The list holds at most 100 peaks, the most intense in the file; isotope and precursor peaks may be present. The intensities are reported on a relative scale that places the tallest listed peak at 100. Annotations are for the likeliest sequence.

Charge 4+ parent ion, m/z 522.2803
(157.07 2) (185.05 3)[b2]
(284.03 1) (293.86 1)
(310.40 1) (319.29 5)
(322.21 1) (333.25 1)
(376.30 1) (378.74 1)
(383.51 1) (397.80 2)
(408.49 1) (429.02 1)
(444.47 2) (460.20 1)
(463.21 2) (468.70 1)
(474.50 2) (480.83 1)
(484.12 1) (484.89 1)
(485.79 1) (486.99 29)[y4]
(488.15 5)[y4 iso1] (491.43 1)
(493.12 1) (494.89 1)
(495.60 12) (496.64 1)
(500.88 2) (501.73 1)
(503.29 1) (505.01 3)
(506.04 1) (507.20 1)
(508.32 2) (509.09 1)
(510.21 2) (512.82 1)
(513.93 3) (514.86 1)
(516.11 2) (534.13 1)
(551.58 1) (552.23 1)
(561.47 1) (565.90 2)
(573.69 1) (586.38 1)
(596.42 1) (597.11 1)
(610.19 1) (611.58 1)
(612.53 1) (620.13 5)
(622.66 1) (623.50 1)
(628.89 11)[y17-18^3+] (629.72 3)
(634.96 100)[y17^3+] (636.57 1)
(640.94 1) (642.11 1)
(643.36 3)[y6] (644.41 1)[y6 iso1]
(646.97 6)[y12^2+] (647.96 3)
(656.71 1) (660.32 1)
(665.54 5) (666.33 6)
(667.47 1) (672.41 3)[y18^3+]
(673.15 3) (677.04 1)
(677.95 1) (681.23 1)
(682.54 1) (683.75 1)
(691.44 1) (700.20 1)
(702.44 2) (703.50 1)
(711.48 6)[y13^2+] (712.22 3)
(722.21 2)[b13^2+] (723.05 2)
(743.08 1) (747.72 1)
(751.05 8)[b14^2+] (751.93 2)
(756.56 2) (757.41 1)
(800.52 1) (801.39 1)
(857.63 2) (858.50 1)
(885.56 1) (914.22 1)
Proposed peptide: AIDHEVEGNHVEIGVNLLK, probability 0.99
PTMs: none | Chemical formula: C91H148N26O30 | Calculated monoisotopic mass: 2085.0855 Da | Precursor error: +3.2 ppm | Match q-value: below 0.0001 | Precursor neutral mass: 2085.092 Da

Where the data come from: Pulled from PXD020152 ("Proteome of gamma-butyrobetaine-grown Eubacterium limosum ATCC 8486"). Organism of origin: Eubacterium limosum. The sample: strain: ATCC 8486; genome: CP019962.1; material: cells; treatment: gamma-butyrobetaine as growth substrate; dose: 50 mM; medium: defined anaerobic low salt medium. The enzyme used for digestion was trypsin. Data were collected on Orbitrap Fusion. Fragment m/z values are accurate only to about 0.5.